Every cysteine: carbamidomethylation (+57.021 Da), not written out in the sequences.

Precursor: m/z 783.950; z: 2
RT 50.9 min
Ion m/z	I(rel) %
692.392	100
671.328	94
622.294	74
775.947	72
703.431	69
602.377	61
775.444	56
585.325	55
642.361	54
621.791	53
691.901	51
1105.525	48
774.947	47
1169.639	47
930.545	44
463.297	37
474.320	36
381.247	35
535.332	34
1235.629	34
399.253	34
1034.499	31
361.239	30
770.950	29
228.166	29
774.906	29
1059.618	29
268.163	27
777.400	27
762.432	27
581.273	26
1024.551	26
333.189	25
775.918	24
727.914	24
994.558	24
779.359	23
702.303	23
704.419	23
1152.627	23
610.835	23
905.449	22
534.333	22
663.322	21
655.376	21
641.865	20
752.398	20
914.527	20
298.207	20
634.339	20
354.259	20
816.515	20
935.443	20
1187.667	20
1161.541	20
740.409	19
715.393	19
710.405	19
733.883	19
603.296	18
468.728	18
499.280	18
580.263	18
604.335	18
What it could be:
- LAT(-h2o)IQQNLTQLTLK, probability 85%
Mods: dehydration on T3
Chemical formula: C70H123N19O21
Theoretical neutral mass: 1565.9141 Da
Cleavages seen: 9 of 13
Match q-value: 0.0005
Observed mass: 1565.885 Da
Residues whose order the peaks leave open: L1-A2, T12-K14
Peak annotations:
268.163: b3
361.239: y3
381.247: b4
474.320: y4
585.325: y10-17^2
602.377: y5
641.865: y11-17^2
691.901: y12^2
703.431: y6
774.947: prec-18^2
775.444: prec-17^2
775.947: prec-17^2+i
816.515: y7
930.545: y8
1169.639: y10-17

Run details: Experimental condition: organism: Macaca fascicularis; material: sperm. Protease: trypsin. Measurements were performed with timsTOF Pro as the instrument.